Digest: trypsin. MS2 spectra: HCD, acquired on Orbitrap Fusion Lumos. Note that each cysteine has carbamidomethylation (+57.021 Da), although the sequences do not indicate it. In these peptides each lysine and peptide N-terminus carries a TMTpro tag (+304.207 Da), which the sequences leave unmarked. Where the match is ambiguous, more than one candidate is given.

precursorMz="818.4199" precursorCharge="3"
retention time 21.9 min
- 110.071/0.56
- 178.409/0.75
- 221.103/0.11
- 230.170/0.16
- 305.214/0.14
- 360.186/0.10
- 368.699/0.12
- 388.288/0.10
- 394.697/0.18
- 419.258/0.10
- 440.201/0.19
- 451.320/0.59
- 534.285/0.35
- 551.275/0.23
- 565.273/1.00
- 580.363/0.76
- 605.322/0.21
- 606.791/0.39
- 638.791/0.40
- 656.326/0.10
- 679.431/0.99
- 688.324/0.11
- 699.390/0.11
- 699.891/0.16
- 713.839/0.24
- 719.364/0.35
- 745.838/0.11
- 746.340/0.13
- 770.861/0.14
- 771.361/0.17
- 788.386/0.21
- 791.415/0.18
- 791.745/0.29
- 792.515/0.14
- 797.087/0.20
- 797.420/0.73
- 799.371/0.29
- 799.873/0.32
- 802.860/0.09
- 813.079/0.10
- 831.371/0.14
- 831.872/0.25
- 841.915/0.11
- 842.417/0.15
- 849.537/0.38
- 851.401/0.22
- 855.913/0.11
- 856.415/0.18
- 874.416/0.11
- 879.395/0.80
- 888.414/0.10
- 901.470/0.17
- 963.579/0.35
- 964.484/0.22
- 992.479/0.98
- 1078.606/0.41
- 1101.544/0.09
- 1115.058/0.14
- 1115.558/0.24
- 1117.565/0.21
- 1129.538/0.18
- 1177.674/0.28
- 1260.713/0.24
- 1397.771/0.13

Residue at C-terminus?
Lysine (K).

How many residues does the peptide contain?
The peptide is 16 residues long.

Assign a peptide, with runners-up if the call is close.
NDANCIHM(+15.99)VDNGIVEK, 99%

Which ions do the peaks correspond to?
y1 = 451.320; y2 = 580.363; y3 = 679.431; y4 = 792.515; y5 = 849.537; y6 = 963.579; y7 = 1078.606; y8 = 1177.674; b1 = 419.258; b2 = 534.285; b3 = 605.322; b4 = 719.364; b5 = 879.395; b6 = 992.479; b7 = 1129.538; b7^2+ = 565.273; b8^2+ = 638.791; b9^2+ = 688.324; b10^2+ = 745.838; b11^2+ = 802.860; b12^2+ = 831.371; y9-64 = 1260.713; y10-64 = 1397.771; a5 = 851.401; a6 = 964.484; a7 = 1101.544; precursor-64^3+ = 797.087; immonium H = 110.071; intact tag = 305.214; b10^2+ isotope = 746.340; b12^2+ isotope = 831.872